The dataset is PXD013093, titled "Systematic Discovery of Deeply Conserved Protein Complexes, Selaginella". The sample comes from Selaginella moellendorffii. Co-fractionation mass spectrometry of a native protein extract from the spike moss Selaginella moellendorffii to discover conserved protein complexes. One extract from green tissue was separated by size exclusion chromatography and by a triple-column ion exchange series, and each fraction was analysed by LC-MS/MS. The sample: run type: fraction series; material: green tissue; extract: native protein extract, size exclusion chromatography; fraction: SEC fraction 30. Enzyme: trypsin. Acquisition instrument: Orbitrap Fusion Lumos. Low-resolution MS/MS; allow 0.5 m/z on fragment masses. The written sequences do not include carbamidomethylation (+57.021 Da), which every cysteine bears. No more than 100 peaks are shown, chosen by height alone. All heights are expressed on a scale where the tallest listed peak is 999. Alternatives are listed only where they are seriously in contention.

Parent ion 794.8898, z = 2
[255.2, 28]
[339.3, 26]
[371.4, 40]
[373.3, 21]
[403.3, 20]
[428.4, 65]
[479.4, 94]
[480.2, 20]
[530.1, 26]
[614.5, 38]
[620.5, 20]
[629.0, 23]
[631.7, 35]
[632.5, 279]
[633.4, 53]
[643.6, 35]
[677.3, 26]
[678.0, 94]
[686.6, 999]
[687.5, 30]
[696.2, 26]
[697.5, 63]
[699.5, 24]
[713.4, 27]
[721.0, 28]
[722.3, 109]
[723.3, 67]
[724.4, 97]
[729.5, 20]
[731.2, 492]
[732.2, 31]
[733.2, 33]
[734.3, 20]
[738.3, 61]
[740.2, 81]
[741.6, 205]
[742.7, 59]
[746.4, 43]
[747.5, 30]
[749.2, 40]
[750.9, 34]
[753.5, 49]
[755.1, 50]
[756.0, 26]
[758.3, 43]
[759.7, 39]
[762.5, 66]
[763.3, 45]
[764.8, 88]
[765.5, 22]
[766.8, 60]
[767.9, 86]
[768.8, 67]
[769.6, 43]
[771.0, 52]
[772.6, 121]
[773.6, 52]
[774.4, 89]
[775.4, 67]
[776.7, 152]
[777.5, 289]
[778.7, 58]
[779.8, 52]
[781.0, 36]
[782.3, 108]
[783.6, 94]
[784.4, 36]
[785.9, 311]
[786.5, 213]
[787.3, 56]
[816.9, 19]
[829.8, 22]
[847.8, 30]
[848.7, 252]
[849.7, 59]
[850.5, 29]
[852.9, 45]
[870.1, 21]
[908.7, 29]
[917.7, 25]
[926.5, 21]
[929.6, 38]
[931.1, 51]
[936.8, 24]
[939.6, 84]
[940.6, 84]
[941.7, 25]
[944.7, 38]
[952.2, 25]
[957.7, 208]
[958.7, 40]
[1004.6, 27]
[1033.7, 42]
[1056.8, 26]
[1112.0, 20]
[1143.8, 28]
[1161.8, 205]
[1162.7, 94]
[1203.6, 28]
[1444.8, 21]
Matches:
1. RRDPTDTDWLDAK | near certain, 99%
Error: +0.6 ppm; Residues whose order the peaks leave open: R1-D3, P4-D6, T7-D8, W9-D11
Interpreted peaks: 479.4 -> b8++, 614.5 -> y5-H2O, 632.5 -> y5, 633.4 -> y5 isotope, 686.6 -> b11++, 722.3 -> b12++, 724.4 -> b6-NH3, 729.5 -> y6-H2O, 741.6 -> b6, 742.7 -> b6 isotope, 785.9 -> precursor-H2O++, 848.7 -> y7, 849.7 -> y7 isotope, 939.6 -> b8-H2O, 957.7 -> b8, 958.7 -> b8 isotope, 1161.8 -> y10, 1162.7 -> y10 isotope